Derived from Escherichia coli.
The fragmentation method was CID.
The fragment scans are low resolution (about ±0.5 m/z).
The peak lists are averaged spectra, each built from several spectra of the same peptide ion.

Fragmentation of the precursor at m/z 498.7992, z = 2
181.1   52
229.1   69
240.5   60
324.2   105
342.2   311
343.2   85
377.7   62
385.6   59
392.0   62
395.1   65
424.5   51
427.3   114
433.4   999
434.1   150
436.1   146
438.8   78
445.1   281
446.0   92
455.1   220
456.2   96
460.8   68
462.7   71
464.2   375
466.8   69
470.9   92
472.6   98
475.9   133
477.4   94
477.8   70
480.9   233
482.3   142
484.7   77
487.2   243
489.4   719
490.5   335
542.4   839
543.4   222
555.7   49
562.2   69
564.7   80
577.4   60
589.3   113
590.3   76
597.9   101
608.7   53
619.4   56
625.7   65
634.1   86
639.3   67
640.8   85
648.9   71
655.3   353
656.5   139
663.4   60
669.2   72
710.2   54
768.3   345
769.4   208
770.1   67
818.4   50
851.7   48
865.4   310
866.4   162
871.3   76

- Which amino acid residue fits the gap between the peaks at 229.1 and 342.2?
  Here the gap is 113.1, a match for leucine or isoleucine (L/I) with its residue mass of 113.1.

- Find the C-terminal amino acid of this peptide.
  Lysine [K].

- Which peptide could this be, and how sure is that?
  * MPILPAVQK (99%)

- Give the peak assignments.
  229.1 (b2), 342.2 (b3), 433.4 (y8²⁺), 445.1 (y4), 446.0 (y4 iso1), 455.1 (b4), 489.4 (p-H2O²⁺), 655.3 (y6), 768.3 (y7), 769.4 (y7 iso1), 865.4 (y8), 866.4 (y8 iso1)

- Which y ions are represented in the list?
  y4, y6, y7 and y8.

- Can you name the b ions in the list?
  b2, b3 and b4.